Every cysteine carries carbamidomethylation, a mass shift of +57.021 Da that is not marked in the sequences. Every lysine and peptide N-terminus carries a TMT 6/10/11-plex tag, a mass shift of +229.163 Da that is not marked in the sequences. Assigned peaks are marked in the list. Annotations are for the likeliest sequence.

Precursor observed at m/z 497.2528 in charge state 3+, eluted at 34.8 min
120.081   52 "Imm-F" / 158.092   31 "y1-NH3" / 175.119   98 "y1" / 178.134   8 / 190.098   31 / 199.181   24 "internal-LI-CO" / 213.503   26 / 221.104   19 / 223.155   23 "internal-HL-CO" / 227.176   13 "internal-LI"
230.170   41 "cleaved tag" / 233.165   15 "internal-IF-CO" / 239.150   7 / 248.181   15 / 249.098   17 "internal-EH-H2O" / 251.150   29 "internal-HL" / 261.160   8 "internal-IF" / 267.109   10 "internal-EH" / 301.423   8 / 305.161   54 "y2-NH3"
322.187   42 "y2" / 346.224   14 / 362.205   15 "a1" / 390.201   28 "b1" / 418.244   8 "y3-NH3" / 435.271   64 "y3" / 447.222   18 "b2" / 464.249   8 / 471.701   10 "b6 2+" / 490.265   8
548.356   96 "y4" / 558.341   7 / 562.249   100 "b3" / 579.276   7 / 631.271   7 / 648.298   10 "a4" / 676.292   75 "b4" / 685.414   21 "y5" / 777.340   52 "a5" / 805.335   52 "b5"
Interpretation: CGDNEHLIFR
Estimated probability: 0.99
Modified residues: only the fixed ones
Backbone bonds with an ion: 9 of 9
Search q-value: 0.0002
Observed mass: 1488.737 Da

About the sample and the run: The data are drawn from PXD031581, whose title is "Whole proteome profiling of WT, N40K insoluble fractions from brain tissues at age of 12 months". Sample species: Mus musculus. Sample conditions: run type: fraction series; material: hippocampus; time: 12 months of age; extract: RIPA-insoluble fraction (8 M urea, 2% SDS); tmt mix: wild type and N40K transgenic; fraction: 35. The digest was prepared with trypsin. The instrument was Q Exactive HF, and the fragmentation method was HCD.